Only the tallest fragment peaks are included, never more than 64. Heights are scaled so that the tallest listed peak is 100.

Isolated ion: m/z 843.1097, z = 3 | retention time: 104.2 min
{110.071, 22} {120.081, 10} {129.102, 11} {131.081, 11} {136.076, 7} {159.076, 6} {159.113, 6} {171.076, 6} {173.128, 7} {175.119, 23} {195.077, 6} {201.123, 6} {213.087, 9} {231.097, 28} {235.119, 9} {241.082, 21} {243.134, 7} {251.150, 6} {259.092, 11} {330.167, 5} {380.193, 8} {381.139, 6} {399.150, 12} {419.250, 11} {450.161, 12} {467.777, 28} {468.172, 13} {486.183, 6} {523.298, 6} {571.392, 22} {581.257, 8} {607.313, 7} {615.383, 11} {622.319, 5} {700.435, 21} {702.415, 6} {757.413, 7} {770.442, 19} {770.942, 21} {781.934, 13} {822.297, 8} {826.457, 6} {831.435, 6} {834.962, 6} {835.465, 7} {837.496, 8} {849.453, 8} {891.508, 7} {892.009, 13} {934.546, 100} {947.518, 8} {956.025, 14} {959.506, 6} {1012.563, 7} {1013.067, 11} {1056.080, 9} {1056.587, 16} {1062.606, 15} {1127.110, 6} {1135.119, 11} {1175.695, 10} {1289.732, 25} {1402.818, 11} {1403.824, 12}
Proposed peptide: EEGTSLELEHLNLQPHEGLLLR, probability 99%
Theoretical neutral mass: 2526.3078 Da; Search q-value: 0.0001; Protein: SLC3A2 protein (SLC3A2, Q08DL0); Protein positions: 546-567; Species: Bos taurus; Order not shown by the fragments: G3-T4, G18-L21
Marked peaks:
m/z 175.119: y1
m/z 571.392: y5
m/z 700.435: y6
m/z 837.496: y7
m/z 419.250: y7++
m/z 934.546: y8
m/z 467.777: y8++
m/z 1062.606: y9
m/z 1175.695: y10
m/z 1289.732: y11
m/z 1402.818: y12
m/z 770.442: y13++
m/z 834.962: y14++
m/z 891.508: y15++
m/z 956.025: y16++
m/z 1012.563: y17++
m/z 1056.080: y18++
m/z 1135.119: y20++
m/z 259.092: b2
m/z 523.298: y9-NH3++
m/z 826.457: y14-NH3++
m/z 947.518: y16-NH3++
m/z 241.082: b2-H2O
m/z 399.150: b4-H2O
m/z 486.183: b5-H2O
m/z 231.097: a2
m/z 131.081: internal GT-CO
m/z 159.076: internal GT
m/z 173.128: internal SL-CO
m/z 201.123: internal SL
m/z 235.119: internal PH
m/z 243.134: internal LE
m/z 251.150: internal HL
m/z 330.167: internal SLE
m/z 380.193: internal LEH
m/z 110.071: H immonium
m/z 770.942: y13++ 13C
m/z 835.465: y14++ 13C
m/z 892.009: y15++ 13C
m/z 1013.067: y17++ 13C
m/z 1056.587: y18++ 13C
m/z 1403.824: y12 13C

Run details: The sample material stems from Bos taurus. The sample: material: rod outer segment membranes. The protease here was trypsin. The fragmentation method was HCD, and the measurements were made on Orbitrap Exploris 480.